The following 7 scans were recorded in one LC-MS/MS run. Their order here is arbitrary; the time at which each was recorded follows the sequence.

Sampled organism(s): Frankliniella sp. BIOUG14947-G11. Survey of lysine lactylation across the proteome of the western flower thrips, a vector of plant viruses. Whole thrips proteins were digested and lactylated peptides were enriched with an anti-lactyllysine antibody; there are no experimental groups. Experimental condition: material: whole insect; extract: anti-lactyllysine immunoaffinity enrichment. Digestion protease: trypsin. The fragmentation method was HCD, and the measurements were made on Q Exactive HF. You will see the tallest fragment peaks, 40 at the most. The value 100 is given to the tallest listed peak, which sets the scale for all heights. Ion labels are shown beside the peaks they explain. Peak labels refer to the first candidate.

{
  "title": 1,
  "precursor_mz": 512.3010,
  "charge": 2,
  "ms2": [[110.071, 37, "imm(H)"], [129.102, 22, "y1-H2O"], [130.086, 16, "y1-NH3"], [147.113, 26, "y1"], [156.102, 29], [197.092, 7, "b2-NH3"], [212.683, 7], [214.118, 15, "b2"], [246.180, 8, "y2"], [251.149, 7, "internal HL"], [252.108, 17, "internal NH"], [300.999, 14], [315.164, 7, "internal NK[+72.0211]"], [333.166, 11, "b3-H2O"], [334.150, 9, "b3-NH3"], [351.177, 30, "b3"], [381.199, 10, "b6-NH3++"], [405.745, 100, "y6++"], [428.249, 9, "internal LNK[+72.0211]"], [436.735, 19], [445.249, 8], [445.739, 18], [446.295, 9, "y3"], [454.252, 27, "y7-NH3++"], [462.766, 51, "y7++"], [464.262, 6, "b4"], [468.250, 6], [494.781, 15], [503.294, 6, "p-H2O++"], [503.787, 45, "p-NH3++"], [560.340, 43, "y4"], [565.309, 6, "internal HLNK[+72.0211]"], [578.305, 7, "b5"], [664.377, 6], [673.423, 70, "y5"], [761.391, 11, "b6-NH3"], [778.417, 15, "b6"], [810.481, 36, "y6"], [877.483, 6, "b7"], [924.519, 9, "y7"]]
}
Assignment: VNHLNK[+72.0211]VK
How sure: 90%
Eluted at 13.4 min

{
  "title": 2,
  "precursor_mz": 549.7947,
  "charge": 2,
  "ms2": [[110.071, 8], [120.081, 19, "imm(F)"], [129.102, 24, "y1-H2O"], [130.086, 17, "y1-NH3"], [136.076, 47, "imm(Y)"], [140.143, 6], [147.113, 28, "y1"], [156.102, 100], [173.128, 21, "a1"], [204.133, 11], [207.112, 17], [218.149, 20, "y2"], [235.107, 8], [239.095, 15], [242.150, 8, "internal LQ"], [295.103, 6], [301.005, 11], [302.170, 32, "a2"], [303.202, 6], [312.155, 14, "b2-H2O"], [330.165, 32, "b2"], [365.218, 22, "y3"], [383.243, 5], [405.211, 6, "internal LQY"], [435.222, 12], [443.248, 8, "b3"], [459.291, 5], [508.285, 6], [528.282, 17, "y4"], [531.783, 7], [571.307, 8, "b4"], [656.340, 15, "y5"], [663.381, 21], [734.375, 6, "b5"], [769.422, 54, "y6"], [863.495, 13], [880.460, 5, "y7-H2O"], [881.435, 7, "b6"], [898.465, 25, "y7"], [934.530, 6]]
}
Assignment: K[+72.0211]ELQYFAK
How sure: 90%
Eluted at 37.8 min

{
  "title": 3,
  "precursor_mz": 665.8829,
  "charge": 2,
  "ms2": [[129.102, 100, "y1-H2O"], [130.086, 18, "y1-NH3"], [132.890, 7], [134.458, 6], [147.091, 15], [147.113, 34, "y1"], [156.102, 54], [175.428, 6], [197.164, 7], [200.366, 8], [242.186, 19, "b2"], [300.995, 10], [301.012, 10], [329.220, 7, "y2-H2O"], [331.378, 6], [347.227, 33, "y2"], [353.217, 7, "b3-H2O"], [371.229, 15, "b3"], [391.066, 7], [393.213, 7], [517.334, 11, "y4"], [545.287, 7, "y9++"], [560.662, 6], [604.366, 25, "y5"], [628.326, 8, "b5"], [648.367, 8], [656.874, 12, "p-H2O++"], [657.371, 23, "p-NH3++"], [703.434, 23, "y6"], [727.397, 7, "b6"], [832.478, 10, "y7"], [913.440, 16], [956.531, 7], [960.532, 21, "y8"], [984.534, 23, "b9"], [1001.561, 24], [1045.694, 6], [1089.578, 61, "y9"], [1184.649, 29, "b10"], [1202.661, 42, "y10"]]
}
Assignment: KLEQEVSGLK[+72.0211]K
How sure: 90%
Eluted at 26.2 min

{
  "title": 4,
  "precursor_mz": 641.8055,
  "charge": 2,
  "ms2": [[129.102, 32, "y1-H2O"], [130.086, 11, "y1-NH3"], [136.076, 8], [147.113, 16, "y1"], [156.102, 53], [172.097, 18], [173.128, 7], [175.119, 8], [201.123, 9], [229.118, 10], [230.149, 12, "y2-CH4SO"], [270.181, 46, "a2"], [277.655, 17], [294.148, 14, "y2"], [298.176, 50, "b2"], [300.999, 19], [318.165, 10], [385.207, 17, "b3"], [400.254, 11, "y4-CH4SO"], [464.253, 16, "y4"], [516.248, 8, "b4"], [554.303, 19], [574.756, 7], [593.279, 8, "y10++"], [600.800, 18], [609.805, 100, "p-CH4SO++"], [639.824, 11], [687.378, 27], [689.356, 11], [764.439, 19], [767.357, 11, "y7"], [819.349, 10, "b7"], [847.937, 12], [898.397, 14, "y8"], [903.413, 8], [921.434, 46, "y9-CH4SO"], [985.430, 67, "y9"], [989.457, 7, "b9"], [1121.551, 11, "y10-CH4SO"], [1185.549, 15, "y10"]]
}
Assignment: PK[+72.0211]SMSTDGLM[+15.9949]K
How sure: 90%
Eluted at 26.8 min

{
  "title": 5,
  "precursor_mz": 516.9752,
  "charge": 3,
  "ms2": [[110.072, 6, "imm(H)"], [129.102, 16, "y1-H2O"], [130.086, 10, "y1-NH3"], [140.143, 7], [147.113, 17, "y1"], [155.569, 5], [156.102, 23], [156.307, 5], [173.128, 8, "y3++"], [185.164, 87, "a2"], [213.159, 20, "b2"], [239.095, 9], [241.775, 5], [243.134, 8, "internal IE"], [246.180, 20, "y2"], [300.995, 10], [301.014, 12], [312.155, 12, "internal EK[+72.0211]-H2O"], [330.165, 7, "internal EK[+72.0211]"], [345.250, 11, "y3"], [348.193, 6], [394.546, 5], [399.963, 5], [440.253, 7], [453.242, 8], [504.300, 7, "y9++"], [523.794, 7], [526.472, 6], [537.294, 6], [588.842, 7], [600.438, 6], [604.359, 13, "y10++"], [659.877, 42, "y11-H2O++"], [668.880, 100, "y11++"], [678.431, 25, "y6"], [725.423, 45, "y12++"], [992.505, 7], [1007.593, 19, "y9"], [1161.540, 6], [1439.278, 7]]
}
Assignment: VIEK[+72.0211]NSKPHVVVK
How sure: 90%
Eluted at 17.0 min

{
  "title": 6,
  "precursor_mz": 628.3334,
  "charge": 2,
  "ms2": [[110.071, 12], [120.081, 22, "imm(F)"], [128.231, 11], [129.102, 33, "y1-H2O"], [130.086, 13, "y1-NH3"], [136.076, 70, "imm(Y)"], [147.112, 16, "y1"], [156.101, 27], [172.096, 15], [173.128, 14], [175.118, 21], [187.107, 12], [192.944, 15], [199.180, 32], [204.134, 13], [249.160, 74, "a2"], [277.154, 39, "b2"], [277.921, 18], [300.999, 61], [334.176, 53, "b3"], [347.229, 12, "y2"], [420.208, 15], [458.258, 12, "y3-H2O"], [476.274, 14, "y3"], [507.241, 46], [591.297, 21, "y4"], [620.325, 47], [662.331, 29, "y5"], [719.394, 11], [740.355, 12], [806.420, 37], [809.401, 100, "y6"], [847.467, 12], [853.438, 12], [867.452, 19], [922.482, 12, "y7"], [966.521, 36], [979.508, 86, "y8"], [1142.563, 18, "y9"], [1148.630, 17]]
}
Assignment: LYGIFADEK[+72.0211]K
How sure: 90%
Eluted at 49.2 min

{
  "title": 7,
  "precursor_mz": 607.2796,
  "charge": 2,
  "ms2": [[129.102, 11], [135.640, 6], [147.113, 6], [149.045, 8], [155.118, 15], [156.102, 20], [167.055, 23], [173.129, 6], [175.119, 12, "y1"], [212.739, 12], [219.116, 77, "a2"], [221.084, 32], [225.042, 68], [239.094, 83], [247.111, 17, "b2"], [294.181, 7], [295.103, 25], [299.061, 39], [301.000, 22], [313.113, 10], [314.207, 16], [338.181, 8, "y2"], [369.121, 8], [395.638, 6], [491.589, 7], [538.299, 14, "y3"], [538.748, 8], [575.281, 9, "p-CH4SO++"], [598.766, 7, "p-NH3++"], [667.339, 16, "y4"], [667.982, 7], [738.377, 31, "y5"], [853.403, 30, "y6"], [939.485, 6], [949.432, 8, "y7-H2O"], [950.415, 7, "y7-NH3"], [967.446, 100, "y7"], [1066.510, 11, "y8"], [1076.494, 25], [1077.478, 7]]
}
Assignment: M[+15.9949]VNDAEK[+72.0211]YR
How sure: 90%
Eluted at 19.9 min